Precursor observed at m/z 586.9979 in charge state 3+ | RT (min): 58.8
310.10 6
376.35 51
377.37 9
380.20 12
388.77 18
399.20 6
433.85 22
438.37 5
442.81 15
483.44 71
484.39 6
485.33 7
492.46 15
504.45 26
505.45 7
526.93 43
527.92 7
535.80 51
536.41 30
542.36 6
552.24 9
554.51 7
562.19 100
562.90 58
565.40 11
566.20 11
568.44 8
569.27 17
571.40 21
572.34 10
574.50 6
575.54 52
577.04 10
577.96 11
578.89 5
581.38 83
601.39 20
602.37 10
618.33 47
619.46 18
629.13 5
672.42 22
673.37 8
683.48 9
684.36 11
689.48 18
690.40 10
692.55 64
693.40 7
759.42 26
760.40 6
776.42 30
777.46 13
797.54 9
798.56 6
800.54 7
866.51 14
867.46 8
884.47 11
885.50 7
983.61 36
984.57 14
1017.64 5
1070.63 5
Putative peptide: [TMT6plex]-NPNELSVSANQK[TMT6plex] [99%]
Modifications: a TMT 6/10/11-plex tag on the N-terminus and a TMT 6/10/11-plex tag on K12
Chemical formula: C69[13C]8H129N19[15N]2O25
Mass error: +2.3 ppm
Cleavages seen: 8 of 11
Precursor neutral mass: 1757.972 Da
Ions assigned: 376.35 (y1) | 377.37 (y1 M+1) | 388.77 (y5(2+)) | 433.85 (b6-18(2+)) | 438.37 (y6(2+)) | 442.81 (b6(2+)) | 483.44 (b7-18(2+)) | 492.46 (b7(2+)) | 504.45 (y2) | 505.45 (y2 M+1) | 526.93 (b8-18(2+)) | 535.80 (b8(2+)) | 571.40 (b9(2+)) | 581.38 (parent-18(3+)) | 601.39 (y3-17) | 602.37 (y3-17 M+1) | 618.33 (y3) | 619.46 (y3 M+1) | 672.42 (y4-17) | 673.37 (y4-17 M+1) | 683.48 (b11-18(2+)) | 684.36 (b4) | 689.48 (y4) | 690.40 (y4 M+1) | 692.55 (b11(2+)) | 776.42 (y5) | 777.46 (y5 M+1) | 797.54 (b5) | 798.56 (b5 M+1) | 866.51 (b6-18) | 884.47 (b6) | 885.50 (b6 M+1) | 983.61 (b7) | 984.57 (b7 M+1) | 1070.63 (b8)

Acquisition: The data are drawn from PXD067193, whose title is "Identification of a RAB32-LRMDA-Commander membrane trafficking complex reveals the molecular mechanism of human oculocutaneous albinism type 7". The sample is from Homo sapiens. Experimental condition: material: GFP-trap pulldown from cultured cells; treatment: GFP-trap pull-down; method: TMT 10plex, high-pH fractionated, SPS-MS3, Proteome Discoverer result file. Protease used: trypsin. Fragmented by CID. Expect fragment mass errors of up to 0.5 m/z.